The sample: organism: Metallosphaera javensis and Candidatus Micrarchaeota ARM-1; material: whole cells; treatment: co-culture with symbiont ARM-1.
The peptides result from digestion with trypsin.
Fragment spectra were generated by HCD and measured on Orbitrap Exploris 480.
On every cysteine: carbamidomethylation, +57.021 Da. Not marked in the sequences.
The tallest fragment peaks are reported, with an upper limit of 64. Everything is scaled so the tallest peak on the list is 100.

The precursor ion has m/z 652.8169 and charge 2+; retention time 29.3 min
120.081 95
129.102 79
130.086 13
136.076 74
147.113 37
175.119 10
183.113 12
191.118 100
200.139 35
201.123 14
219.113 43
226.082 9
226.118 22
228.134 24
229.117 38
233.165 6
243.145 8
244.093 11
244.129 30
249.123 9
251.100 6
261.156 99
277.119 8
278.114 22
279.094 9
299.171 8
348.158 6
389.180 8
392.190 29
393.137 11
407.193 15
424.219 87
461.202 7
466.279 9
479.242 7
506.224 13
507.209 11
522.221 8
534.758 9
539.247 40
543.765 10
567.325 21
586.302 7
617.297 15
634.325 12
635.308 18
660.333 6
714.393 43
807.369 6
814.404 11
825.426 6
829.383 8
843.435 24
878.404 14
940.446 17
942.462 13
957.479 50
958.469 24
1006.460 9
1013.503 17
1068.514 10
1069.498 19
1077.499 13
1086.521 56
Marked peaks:
  175.119 y(1)
  200.139 a(2)
  228.134 b(2)
  299.171 b(3)
  660.333 y(5)
  807.369 y(6)
  814.404 y(7)-CH4SO
  878.404 y(7)
  942.462 y(8)-CH4SO
  1006.460 y(8)
  1013.503 y(9)-CH4SO
  1077.499 y(9)
Best match: NLAQAM[+15.9949]NELER, 0.90
Theoretical neutral mass: 1303.6190 Da | Error: +0.2 ppm | Explained intensity: 11% | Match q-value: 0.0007 | Measured neutral mass: 1303.619 Da